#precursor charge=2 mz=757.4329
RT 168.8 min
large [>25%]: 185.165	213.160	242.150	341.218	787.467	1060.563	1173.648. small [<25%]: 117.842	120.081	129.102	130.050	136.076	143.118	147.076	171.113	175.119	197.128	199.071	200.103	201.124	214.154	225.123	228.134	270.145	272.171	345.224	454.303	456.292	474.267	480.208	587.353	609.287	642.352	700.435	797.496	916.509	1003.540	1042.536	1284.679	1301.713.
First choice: VIQLGSESLLEGLR (confident)
Precursor mass error: +0.1 ppm
Measured neutral mass: 1512.851 Da
Order not fixed by the main ion series: V1-I2, G12-L13
Matched peaks: LG-CO internal 143.12, LG internal 171.11, y1 175.12, a2 185.17, SL internal 201.12, b2 213.16, IQ-CO internal 214.15, IQ internal 242.15, b3 341.22, y3 345.22, b4 454.30, y4 474.27, y5 587.35, y12-H2O^2 642.35, y6 700.44, y7 787.47, y8 916.51, y9 1003.54, y10 1060.56, y11 1173.65, y12-NH3 1284.68, y12 1301.71

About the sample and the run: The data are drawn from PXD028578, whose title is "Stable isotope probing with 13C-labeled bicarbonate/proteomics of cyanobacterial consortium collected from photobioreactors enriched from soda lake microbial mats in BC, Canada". Recorded for this sample: organism: cyanobacterial consortium (Candidatus Phormidium alkaliphilum with heterotrophic bacteria); material: cell pellet; treatment: 13C-bicarbonate (2% 13C); setting: stirred photobioreactor, 16:8 h light:dark. Protein cleavage by trypsin. Fragmentation was carried out by HCD, with Q Exactive as the instrument.